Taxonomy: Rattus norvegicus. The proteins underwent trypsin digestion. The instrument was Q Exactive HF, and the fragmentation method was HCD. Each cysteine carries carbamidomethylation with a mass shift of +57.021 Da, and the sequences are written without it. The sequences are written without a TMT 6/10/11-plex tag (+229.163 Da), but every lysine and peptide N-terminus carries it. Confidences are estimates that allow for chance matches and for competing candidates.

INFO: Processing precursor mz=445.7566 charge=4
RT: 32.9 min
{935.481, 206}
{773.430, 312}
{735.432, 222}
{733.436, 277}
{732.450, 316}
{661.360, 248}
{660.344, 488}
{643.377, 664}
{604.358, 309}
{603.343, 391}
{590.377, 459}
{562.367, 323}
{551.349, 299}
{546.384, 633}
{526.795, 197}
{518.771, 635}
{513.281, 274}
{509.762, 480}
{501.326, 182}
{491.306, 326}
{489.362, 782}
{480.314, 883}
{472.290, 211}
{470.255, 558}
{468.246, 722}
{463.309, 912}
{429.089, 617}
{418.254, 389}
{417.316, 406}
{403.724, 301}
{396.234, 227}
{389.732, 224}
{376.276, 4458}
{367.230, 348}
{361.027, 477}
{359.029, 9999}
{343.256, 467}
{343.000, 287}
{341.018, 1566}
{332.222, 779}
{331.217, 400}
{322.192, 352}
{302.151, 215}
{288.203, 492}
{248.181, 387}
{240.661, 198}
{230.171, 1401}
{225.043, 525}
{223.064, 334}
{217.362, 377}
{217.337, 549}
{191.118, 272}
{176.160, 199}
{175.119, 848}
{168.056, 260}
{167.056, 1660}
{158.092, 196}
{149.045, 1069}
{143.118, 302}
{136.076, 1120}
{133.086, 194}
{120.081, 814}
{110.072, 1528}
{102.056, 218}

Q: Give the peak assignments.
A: y1+ at 376.276; y2+ at 489.362; y3+ at 546.384; b1+ at 343.256; b2+ at 480.314; b2++ at 240.661; b3+ at 643.377; b3++ at 322.192; b4++ at 403.724; b5+ at 935.481; b5++ at 468.246; b6++ at 518.771; b6-H2O++ at 509.762; immonium E at 102.056; immonium H at 110.072; immonium Y at 136.076; intact tag at 230.171

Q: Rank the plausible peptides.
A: LHYYETPTGIK [near certain]

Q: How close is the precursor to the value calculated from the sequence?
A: Calculated m/z 445.7566 implies an error of 0.0 ppm.